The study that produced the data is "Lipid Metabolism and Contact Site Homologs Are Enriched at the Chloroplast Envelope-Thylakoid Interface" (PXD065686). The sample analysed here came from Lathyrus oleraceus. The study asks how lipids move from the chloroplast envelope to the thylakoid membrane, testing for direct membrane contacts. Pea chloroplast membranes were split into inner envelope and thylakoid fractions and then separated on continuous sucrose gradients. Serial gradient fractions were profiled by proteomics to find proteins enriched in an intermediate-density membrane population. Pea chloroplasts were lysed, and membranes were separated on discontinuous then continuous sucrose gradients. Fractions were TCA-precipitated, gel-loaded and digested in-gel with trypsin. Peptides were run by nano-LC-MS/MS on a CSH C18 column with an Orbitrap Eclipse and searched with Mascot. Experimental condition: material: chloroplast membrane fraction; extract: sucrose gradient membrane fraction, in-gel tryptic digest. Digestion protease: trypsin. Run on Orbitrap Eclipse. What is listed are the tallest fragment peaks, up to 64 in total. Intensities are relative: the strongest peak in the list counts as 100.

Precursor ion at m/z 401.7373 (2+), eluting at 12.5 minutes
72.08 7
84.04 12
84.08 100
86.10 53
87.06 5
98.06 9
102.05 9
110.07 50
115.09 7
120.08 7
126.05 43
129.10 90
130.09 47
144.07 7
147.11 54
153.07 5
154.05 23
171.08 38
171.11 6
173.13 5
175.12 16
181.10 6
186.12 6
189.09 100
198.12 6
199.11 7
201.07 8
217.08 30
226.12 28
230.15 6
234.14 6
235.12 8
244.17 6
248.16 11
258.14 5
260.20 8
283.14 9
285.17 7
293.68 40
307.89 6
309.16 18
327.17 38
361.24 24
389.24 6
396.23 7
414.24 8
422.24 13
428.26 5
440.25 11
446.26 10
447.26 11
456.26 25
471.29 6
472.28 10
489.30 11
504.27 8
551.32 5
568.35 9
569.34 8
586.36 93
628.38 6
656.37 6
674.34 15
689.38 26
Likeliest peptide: LGKDIEK (high)
PTMs: none
Theoretical neutral mass: 801.4596 Da
Share of listed intensity explained: 35%
Cleavages seen: 5 of 6
From protein: 3-oxoacyl-[acyl-carrier-protein] reductase (KIW84_052854, A0A9D5AFT2)
Organism: Pisum sativum
Order taken from the database: I5-E6
What each peak is:
72.08 7 ?
84.04 12 imm E-H2O
84.08 100 imm K-NH3
86.10 53 imm L/I
87.06 5 ?
98.06 9 ?
102.05 9 imm E
110.07 50 ?
115.09 7 ?
120.08 7 ?
126.05 43 ?
129.10 90 y1-H2O
130.09 47 y1-NH3
144.07 7 ?
147.11 54 y1
153.07 5 ?
154.05 23 ?
171.08 38 ?
171.11 6 b2
173.13 5 ?
175.12 16 ?
181.10 6 ?
186.12 6 ?
189.09 100 ?
198.12 6 ?
199.11 7 b4-NH3²⁺
201.07 8 ?
217.08 30 ?
226.12 28 ?
230.15 6 ?
234.14 6 ?
235.12 8 ?
244.17 6 ?
248.16 11 ?
258.14 5 y2-H2O
260.20 8 ?
283.14 9 ?
285.17 7 ?
293.68 40 ?
307.89 6 ?
309.16 18 ?
327.17 38 ?
361.24 24 ?
389.24 6 y3
396.23 7 b4-H2O
414.24 8 b4
422.24 13 ?
428.26 5 ?
440.25 11 ?
446.26 10 ?
447.26 11 ?
456.26 25 ?
471.29 6 ?
472.28 10 ?
489.30 11 ?
504.27 8 y4
551.32 5 ?
568.35 9 ?
569.34 8 ?
586.36 93 ?
628.38 6 ?
656.37 6 b6
674.34 15 ?
689.38 26 y6